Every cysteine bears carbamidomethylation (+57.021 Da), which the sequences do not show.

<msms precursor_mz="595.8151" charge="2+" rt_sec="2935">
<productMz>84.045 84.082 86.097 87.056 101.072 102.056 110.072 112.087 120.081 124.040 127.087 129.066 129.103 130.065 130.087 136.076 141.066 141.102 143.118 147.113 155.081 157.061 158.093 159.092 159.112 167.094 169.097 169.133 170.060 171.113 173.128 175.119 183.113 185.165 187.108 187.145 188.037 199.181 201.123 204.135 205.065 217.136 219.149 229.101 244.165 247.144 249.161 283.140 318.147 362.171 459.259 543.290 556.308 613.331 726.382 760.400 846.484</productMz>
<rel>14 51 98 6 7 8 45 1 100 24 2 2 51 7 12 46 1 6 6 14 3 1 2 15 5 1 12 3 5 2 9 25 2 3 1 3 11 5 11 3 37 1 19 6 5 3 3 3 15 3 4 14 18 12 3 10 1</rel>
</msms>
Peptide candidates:
- GM[Oxidation]LLFGPPGTGK (0.99)
Mods: oxidation on M2; Chemical formula: C54H87N13O15S; Theoretical neutral mass: 1189.6165 Da; Precursor error: -0.7 ppm; Share of listed intensity explained: 55%; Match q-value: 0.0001; Observed mass: 1189.616 Da
Peak annotations: y1 +K (147.11), y2 +G (204.14), y5 +PGT (459.26), y6 +P (556.31), y7 +G (613.33), y8 +F (760.40), b2 +GM[Oxidation] (205.07), b3 +L (318.15), y1-H2O (129.10), y1-NH3 (130.09), y2-NH3 (187.11), b2-CH4SO (141.07), GP-CO internal (127.09), GP internal (155.08), imm K-NH3 (84.08), imm L/I (86.10), imm F (120.08)

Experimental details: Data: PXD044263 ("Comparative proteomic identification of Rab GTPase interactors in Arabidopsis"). The specimen is from Arabidopsis thaliana. Experimental condition: strain: Col-0; material: roots; treatment: naphthyl acetic acid; dose: 5 µM; time: 3 days after treatment (17 days growth); medium: 0.3x Murashige and Skoog, 1% sucrose, liquid; extract: anti-GFP co-immunoprecipitation of crosslinked microsomes. enzyme=trypsin. Spectra from Q Exactive.